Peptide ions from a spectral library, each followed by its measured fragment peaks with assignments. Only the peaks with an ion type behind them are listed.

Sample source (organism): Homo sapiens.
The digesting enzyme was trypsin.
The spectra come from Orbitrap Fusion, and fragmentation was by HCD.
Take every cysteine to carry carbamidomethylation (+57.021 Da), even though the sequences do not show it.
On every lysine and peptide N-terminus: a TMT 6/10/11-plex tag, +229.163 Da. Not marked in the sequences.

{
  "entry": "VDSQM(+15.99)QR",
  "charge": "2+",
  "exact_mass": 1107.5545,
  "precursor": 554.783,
  "data": [[158.093,72,"y(1)-NH3"],[175.118,175,"y(1)"],[230.170,189,"cleaved tag"],[286.149,51,"y(2)-NH3"],[301.242,82,"a(1)"],[303.176,47,"y(2)"],[329.237,54,"b(1)"],[444.262,160,"b(2)"],[503.300,40,"a(3)"],[522.783,999,"precursor-CH4SO++"],[531.298,76,"b(3)"],[545.785,30,"precursor-H2O++"],[601.305,190,"y(5)-CH4SO"],[631.361,102,"a(4)"],[659.356,140,"b(4)"],[716.329,62,"y(6)-CH4SO"],[742.388,54,"b(5)-CH4SO"]]
}
Reliability: 0.99

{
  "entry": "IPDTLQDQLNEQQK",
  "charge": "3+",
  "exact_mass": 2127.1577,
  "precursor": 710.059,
  "data": [[230.170,999,"cleaved tag"],[315.259,151,"a(1)"],[343.254,425,"b(1)"],[376.276,437,"y(1)"],[504.334,285,"y(2)"],[555.336,258,"b(3)"],[615.368,111,"y(3)-NH3"],[632.393,161,"y(3)"],[638.369,146,"b(4)-H2O"],[656.380,564,"b(4)"],[761.433,118,"y(4)"],[769.465,355,"b(5)"],[875.480,207,"y(5)"],[897.528,110,"b(6)"],[1012.548,163,"b(7)"],[1140.612,96,"b(8)"]]
}
Reliability: 0.99

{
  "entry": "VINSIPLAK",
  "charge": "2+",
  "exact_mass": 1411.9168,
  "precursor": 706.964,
  "data": [[230.169,999,"cleaved tag"],[301.243,207,"a(1)"],[329.237,325,"b(1)"],[376.275,340,"y(1)"],[430.286,65,"y(2)-NH3"],[442.320,98,"b(2)"],[447.311,150,"y(2)"],[556.364,112,"b(3)"],[615.401,82,"a(4)"],[643.395,287,"b(4)"],[657.448,568,"y(4)"],[738.476,54,"b(5)-H2O"],[756.479,183,"b(5)"],[1084.696,73,"y(8)"]]
}
Reliability: 0.99